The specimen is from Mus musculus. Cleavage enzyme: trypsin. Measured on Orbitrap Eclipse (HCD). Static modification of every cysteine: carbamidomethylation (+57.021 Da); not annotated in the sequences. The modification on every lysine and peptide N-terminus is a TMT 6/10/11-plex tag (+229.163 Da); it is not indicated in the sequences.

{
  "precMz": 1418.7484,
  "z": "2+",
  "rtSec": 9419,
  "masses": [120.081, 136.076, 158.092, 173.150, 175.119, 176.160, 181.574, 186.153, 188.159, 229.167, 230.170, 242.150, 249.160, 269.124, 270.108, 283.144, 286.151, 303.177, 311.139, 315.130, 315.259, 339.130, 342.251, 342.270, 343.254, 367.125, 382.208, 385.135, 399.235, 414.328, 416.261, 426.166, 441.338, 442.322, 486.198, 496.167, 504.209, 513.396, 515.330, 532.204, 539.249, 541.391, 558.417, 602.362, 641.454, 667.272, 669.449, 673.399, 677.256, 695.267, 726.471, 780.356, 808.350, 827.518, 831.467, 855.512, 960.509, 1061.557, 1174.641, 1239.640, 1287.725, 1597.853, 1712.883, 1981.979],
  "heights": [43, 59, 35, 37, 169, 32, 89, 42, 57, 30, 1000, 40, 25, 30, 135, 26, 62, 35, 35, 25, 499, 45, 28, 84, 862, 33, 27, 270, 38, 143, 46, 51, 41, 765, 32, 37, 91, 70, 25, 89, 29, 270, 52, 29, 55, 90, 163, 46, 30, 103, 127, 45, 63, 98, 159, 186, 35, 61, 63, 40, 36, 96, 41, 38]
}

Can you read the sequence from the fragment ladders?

The neutral mass of the precursor (m/z 1418.7484, 2+) is 2835.482 Da.

Stepping through the y ions from the C-terminus, beginning from water plus a proton (19.018):
y1 175.119: +156.101 = R
y2 303.177: +128.058 = Q
y3 416.261: +113.084 = L/I
y4 515.330: +99.069 = V
y5 602.362: +87.032 = S
y6 673.399: +71.037 = A
y8 831.467: +158.068 = a gap (could be A + S, or G + T, in either order)
y9 960.509: +129.042 = E
y10 1061.557: +101.048 = T
y11 1174.641: +113.084 = L/I
y12 1287.725: +113.084 = L/I
y14 1597.853: +310.128 = a gap (could be F + Y, in either order)
y15 1712.883: +115.030 = D
y? 1981.979: +269.096 = a gap that this step does not resolve
Last y -> MH+ (whole peptide): 854.51 = a gap that this step does not resolve

The b ladder begins at 1.007 (a proton) and is read from the N-terminus:
b1 343.254: +342.247 = L/I with the terminal +229.16
b2 442.322: +99.068 = V
b3 541.391: +99.069 = V
b4 669.449: +128.058 = Q
b5 726.471: +57.022 = G
b6 855.512: +129.041 = E
b? 1239.640: +384.128 = a gap that this step does not resolve

These singly charged ions give only part of the sequence: LVVQGE<gap 269.096>D<gap 310.128>LLTE<gap 158.068>ASVLQR. Leu and Ile weigh the same, so both are written L.

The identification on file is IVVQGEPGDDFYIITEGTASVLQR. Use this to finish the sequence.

269.096: PGD, 269.101 by calculation
310.128: FY, 310.132 by calculation
158.068: GT, 158.069 by calculation
The peptide's calculated mass is 2835.486 Da.

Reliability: 0.99
Marked peaks:
230.170	whole tag
343.254	b1
442.322	b2
315.259	a1
385.135	int(PGDD)
541.391	b3
855.512	b6
175.119	y1
669.449	b4
831.467	y8
414.328	a2
270.108	int(PGD)
726.471	b5
695.267	int(PGDDFY)
827.518	a6
1597.853	y14
532.204	int(PGDDF)
513.396	a3
1174.641	y11
286.151	y2-17
1061.557	y10
136.076	immonium Y
641.454	a4
426.166	int(DFY)
673.399	y6
416.261	y3
120.081	immonium F
1712.883	y15
1239.640	b10
242.150	int(LQ)
399.235	y3-17
1981.979	y18
1287.725	y12
303.177	y2
158.092	y1-17
311.139	int(FY)
960.509	y9
539.249	int(DFYI)
602.362	y5
283.144	int(FY-28)
515.330	y4
315.130	int(QGE)